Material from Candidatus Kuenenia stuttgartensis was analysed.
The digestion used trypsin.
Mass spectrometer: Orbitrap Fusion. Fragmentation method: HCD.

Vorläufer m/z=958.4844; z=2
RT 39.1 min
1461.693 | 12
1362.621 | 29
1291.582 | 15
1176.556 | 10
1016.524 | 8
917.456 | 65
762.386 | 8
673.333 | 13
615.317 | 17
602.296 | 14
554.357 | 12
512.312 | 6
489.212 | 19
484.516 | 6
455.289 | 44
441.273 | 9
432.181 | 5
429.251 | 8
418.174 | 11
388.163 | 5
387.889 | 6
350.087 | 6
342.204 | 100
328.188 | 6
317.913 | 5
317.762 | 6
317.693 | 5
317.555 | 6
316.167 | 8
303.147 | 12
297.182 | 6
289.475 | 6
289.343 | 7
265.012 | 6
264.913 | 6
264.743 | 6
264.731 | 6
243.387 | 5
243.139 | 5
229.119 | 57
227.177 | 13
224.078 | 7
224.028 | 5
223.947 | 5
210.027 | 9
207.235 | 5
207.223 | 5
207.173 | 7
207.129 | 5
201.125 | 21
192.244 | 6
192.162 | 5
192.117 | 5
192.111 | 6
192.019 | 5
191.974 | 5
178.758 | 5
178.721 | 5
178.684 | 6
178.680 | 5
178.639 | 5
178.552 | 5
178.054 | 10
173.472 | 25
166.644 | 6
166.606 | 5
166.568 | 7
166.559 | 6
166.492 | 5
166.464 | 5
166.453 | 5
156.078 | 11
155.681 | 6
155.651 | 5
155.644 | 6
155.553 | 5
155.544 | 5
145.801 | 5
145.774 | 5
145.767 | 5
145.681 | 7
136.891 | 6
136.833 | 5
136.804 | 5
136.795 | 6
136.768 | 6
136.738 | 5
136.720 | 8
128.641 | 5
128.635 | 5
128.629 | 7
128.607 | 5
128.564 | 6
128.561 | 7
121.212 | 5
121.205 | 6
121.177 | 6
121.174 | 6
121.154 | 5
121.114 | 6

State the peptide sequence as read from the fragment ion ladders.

Precursor neutral mass is 1914.954 Da (m/z 958.4844, charge state 2+).

Reading the y ions from the C-terminus, with water plus a proton (19.018) as the start:
y1 156.078: +137.060 = H
y2 303.147: +147.069 = F
y3 418.174: +115.027 = D
y4 489.212: +71.038 = A
y5 602.296: +113.084 = L/I
y6 673.333: +71.037 = A
y8 917.456: +244.123 = a mass that would fit F + P, or L/I + M
y9 1016.524: +99.068 = V
y10 1176.556: +160.032 = C(+57.02)
y11 1291.582: +115.026 = D
y12 1362.621: +71.039 = A
y13 1461.693: +99.072 = V
Last y -> MH+ (whole peptide): 454.27 = a stretch of undetermined residues

b fragments, read from the N-terminus, starting with one proton (1.007):
b2 229.119: +228.112 = a mass that would fit D + L/I, or E + V, or M + P
b3 342.204: +113.085 = L/I
b4 455.289: +113.085 = L/I
b5 554.357: +99.068 = V

The steps fix [228.112]LLVADC(+57.02)V[244.123]ALADFH, where a mass stands for residues that they leave open. L stands for leucine or isoleucine, which have the same mass.

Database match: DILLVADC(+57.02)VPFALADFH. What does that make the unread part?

- DI: calculated 228.111, observed 228.112
- PF: calculated 244.121, observed 244.123
The whole peptide comes to 1914.955 Da, against 1914.954 measured.

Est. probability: 99%
Peak annotations: 156.08 = y1 | 201.13 = a2 | 227.18 = internal-IL | 229.12 = b2 | 303.15 = y2 | 316.17 = internal-PFA | 342.20 = b3 | 418.17 = y3 | 429.25 = internal-PFAL | 455.29 = b4 | 489.21 = y4 | 554.36 = b5 | 602.30 = y5 | 615.32 = internal-PFALAD | 673.33 = y6 | 917.46 = y8 | 1016.52 = y9 | 1176.56 = y10 | 1291.58 = y11 | 1362.62 = y12 | 1461.69 = y13